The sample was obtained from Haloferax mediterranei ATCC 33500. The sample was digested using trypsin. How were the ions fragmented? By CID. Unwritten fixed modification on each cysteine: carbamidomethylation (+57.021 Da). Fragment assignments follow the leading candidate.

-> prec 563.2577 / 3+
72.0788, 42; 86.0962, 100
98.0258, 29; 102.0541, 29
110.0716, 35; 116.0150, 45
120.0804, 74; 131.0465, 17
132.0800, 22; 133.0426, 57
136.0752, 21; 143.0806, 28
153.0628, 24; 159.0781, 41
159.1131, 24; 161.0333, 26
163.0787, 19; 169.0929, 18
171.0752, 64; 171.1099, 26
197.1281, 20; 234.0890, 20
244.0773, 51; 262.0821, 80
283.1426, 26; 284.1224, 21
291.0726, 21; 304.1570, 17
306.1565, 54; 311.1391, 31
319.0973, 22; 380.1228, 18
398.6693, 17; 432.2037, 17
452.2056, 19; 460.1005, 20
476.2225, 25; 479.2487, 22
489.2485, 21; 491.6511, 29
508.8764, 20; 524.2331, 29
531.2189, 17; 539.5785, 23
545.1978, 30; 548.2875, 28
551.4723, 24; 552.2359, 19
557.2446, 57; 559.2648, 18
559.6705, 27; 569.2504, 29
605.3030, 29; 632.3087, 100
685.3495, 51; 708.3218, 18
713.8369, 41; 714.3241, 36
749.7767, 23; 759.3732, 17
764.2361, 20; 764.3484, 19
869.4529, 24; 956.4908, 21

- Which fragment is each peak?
  86.0962 → imm L/I
102.0541 → imm E
110.0716 → imm H
120.0804 → imm F
133.0426 → a1
136.0752 → imm Y
234.0890 → a2
244.0773 → b2-H2O
262.0821 → b2
283.1426 → internal YF-CO
306.1565 → y2
311.1391 → internal YF
476.2225 → y11^3+
548.2875 → y4
557.2446 → p-H2O^3+
632.3087 → y10^2+
685.3495 → y5
713.8369 → y11^2+
764.3484 → y12^2+
869.4529 → y7
956.4908 → y8

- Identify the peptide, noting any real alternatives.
  CTYFCSALHLEMR
ID confidence: good, 90%